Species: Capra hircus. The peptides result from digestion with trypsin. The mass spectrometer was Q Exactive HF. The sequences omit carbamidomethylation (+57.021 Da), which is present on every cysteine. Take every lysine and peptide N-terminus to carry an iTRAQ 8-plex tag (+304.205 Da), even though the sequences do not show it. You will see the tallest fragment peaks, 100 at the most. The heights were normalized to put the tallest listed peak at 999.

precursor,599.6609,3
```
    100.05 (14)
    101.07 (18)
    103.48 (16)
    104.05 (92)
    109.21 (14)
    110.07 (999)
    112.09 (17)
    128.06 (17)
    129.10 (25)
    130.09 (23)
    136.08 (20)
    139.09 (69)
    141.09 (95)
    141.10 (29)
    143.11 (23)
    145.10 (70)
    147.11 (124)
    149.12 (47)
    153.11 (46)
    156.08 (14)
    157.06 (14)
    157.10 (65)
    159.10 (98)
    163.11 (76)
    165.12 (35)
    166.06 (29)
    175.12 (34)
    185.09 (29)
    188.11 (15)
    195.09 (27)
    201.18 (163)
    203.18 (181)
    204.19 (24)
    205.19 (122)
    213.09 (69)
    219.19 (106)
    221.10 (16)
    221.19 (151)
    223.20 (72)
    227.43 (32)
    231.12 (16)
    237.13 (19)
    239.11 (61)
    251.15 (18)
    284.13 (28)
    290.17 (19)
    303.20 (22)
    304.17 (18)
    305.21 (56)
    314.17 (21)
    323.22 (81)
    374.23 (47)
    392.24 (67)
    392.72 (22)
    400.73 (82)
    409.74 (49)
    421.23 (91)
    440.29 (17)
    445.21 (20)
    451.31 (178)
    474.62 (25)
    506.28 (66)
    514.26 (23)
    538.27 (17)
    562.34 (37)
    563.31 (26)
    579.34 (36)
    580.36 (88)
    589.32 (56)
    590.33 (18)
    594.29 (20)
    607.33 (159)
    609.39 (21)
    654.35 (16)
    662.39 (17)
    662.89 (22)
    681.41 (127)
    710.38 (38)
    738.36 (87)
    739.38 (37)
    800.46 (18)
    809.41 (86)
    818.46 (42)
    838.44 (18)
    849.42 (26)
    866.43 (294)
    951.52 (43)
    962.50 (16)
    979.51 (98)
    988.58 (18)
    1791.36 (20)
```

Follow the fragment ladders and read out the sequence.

Since the precursor at m/z 599.6609 has charge 3+, its neutral mass is 1795.961 Da.

We read the y series from the C-terminus, starting from water plus a proton (19.018):
y1 451.31: +432.29 = K(+304.21)
y2 580.36: +129.05 = E
y3 681.41: +101.05 = T
y4 818.46: +137.05 = H
y6 988.58: +170.12 = a gap that could be A + V, or G + L/I
What remains between the final y ion and the whole peptide (MH+)? 808.39 = an unassigned stretch

b series | from N-terminus | start H+ (1.007):
b1 392.24: +391.23 = S with the terminal +304.21
b2 506.28: +114.04 = N
b3 607.33: +101.05 = T
b4 738.36: +131.03 = M
b5 809.41: +71.05 = A
b6 866.43: +57.02 = G
b7 979.51: +113.08 = L/I

Result: SNTMAGIHTEK, 1795.971 Da (calculated). Caveat: nothing in these steps tells L from I.

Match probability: 99%
Ion assignments: 104.05 -> Imm-M | 110.07 -> Imm-H | 221.10 -> int. HT-H2O | 239.11 -> int. HT | 251.15 -> int. IH | 305.21 -> intact tag | 392.24 -> b1+ | 400.73 -> y4-H2O++ | 409.74 -> y4++ | 451.31 -> y1+ | 506.28 -> b2+ | 562.34 -> y2-H2O+ | 579.34 -> a3+ | 580.36 -> y2+ | 589.32 -> b3-H2O+ | 607.33 -> b3+ | 681.41 -> y3+ | 710.38 -> a4+ | 738.36 -> b4+ | 800.46 -> y4-H2O+ | 809.41 -> b5+ | 818.46 -> y4+ | 838.44 -> a6+ | 866.43 -> b6+ | 951.52 -> a7+ | 962.50 -> b7-NH3+ | 979.51 -> b7+ | 988.58 -> y6+